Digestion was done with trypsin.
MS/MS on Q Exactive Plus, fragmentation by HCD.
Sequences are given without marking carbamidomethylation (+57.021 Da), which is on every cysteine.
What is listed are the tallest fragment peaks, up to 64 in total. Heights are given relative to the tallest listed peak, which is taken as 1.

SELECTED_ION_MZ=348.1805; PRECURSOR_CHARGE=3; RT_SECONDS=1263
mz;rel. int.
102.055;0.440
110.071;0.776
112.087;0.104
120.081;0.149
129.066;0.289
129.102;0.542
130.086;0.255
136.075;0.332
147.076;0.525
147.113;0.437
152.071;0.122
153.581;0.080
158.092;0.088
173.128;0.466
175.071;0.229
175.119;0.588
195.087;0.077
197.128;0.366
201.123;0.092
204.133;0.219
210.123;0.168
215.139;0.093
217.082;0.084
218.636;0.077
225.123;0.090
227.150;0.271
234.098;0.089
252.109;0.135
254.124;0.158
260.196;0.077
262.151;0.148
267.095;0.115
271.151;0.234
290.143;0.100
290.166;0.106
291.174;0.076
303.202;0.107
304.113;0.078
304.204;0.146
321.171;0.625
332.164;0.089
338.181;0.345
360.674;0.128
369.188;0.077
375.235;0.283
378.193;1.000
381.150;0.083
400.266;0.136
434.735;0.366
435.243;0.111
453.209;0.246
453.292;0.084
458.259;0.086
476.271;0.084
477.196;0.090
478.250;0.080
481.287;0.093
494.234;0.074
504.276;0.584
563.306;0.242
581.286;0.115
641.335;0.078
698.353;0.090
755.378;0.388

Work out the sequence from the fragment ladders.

With m/z 348.1805 and charge 3+, the precursor has a neutral mass of 1041.520 Da.

y series, C-terminal residue first, counted from water plus a proton (19.018):
y1 175.119: +156.101 = R
y2 262.151: +87.032 = S
y3 375.235: +113.084 = L/I
y4 504.276: +129.041 = E
y5 641.335: +137.059 = H
y6 698.353: +57.018 = G
y7 755.378: +57.025 = G
Subtract the last y ion from the whole peptide (MH+): 287.15 = a mass that would fit M + R

These steps get as far as <287.15>GGHELSR, leaving the gaps open. I and L are not distinguished.

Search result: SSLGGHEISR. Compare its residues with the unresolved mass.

Gap 287.15 -> SSL (287.148)
The peptide's calculated mass is 1041.520 Da.

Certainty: 0.99
Matched peaks:
| m/z | ion |
|---|---|
| 102.06 | immonium E |
| 110.07 | immonium H |
| 112.09 | immonium R-NH3 |
| 147.08 | a2 |
| 158.09 | y1-NH3 |
| 173.13 | internal-SL-CO |
| 175.07 | b2 |
| 175.12 | y1 |
| 195.09 | internal-GH |
| 201.12 | internal-SL |
| 252.11 | internal-GGH |
| 262.15 | y2 |
| 321.17 | y5²⁺ |
| 369.19 | y7-H2O²⁺ |
| 375.24 | y3 |
| 378.19 | y7²⁺ |
| 381.15 | internal-GGHE |
| 434.74 | y8²⁺ |
| 478.25 | y9²⁺ |
| 504.28 | y4 |
| 641.34 | y5 |
| 698.35 | y6 |
| 755.38 | y7 |